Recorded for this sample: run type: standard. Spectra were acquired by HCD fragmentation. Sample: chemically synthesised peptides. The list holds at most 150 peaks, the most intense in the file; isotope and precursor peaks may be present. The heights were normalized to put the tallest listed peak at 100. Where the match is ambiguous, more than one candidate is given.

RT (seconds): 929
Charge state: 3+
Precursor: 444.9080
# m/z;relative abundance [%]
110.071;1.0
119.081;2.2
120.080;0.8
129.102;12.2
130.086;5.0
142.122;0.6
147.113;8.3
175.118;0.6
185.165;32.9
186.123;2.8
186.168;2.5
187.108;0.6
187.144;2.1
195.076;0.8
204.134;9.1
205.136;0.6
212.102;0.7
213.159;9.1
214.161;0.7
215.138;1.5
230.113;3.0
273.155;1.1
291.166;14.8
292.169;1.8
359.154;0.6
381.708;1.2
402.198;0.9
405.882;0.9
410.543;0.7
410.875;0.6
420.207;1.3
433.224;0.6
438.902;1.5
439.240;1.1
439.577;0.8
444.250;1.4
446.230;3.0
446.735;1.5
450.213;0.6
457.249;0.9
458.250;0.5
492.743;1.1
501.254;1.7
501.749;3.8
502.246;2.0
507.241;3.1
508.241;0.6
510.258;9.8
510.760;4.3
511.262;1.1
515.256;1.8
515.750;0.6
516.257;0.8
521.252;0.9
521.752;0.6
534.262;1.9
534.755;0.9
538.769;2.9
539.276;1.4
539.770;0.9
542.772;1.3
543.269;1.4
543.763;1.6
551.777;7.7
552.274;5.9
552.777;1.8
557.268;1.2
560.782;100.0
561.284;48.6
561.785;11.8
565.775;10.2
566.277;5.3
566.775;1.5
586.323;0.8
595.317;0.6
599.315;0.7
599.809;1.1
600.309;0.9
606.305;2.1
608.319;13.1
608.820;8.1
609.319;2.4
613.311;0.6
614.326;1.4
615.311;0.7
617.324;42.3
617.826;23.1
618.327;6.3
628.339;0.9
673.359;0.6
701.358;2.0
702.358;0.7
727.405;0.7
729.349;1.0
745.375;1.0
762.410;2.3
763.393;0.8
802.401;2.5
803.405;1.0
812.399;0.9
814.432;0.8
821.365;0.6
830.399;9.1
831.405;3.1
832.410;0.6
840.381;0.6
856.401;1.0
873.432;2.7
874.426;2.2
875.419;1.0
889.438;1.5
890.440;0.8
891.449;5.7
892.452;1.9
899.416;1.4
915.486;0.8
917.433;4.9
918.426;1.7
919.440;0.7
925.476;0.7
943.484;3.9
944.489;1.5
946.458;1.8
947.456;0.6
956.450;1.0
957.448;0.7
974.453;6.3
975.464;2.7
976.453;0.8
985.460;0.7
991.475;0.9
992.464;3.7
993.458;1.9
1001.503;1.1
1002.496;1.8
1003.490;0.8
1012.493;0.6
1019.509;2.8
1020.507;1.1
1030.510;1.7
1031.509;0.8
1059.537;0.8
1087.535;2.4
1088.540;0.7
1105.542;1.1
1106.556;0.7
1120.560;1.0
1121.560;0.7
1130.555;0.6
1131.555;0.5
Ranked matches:
* VLTQERVSESGK 0.99
Precursor error: -1.7 ppm
Backbone bonds with an ion: 11 of 11
Observed mass: 1331.702 Da
What each peak is: 560.78 y(10)^2, 561.28 y(10)^2 M+1, 617.32 y(11)^2, 185.17 a(2), 617.83 y(11)^2 M+1, 291.17 y(3), 608.32 y(11)-H2O^2, 129.10 y(1)-H2O, 561.79 y(10)^2 M+2, 510.26 y(9)^2, 204.13 y(2), 213.16 b(2), 147.11 y(1), 608.82 y(11)-H2O^2 M+1, 551.78 y(10)-H2O^2, 618.33 y(11)^2 M+2, 552.27 y(10)-H2O^2 M+1, 891.45 y(8), 130.09 y(1)-NH3, 510.76 y(9)^2 M+1, 501.75 y(9)-NH3^2, 507.24 y(5), 230.11 int TQ, 186.12 y(2)-H2O, 1019.51 y(9), 186.17 a(2) M+1, 609.32 y(11)-H2O^2 M+2, 762.41 y(7), 606.31 y(6), 187.14 int LT-CO, 502.25 y(9)-NH3^2 M+1, 892.45 y(8) M+1, 552.78 y(10)-H2O^2 M+2, 515.26 int TQER, 292.17 y(3) M+1, 501.25 y(9)-H2O^2, 438.90 prec-H2O^3, 215.14 int LT, 420.21 y(4), 381.71 y(7)^2, 1001.50 y(9)-H2O, 273.16 y(3)-H2O, 1020.51 y(9) M+1, 439.24 prec-H2O^3 M+1, 511.26 y(9)^2 M+2, 1120.56 y(10), 402.20 y(4)-H2O, 516.26 int TQER M+1, 439.58 prec-H2O^3 M+2, 214.16 b(2) M+1, 1121.56 y(10) M+1, 727.41 b(6), 212.10 int TQ-H2O, 359.15 int TQE, 187.11 y(2)-NH3, 205.14 y(2) M+1, 508.24 y(5) M+1